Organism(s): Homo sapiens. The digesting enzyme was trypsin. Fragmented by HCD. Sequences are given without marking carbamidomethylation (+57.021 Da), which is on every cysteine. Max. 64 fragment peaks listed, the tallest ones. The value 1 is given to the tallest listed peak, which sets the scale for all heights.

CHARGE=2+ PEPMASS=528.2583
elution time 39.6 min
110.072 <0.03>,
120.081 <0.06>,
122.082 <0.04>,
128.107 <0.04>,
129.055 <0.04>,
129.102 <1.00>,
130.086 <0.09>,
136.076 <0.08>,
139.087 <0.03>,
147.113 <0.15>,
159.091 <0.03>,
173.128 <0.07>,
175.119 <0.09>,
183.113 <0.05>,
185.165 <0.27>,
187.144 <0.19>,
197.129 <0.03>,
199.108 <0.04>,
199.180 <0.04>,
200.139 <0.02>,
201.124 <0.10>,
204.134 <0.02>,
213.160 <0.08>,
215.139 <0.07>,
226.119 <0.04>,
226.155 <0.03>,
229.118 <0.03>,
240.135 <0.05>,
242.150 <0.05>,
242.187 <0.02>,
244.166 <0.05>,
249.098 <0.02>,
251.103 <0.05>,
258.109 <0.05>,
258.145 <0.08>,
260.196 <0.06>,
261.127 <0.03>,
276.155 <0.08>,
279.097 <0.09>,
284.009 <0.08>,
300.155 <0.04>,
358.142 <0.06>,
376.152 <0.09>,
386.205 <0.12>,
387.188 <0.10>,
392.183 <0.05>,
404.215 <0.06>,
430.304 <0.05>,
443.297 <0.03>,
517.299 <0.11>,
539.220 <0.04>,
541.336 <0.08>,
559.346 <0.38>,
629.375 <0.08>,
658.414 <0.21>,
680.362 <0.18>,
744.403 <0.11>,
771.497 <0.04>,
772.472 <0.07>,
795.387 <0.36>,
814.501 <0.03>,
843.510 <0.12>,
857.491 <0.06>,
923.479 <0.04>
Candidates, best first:
1. MEN(+0.98)YLKEK: 90%
PTMs: deamidation on N3
Elemental formula: C46H74N10O16S
Calculated mass: 1054.5005 Da
Bonds covered: 2 of 7
Protein: Kelch-like protein 4 (KLHL4, Q9C0H6)
Protein positions: 172-179
Neutral mass: 1054.502 Da
Fragment assignments:
  147.113 y1
  276.155 y2
  129.102 y1-H2O
  130.086 y1-NH3
  258.145 y2-H2O
  136.076 imm(Y)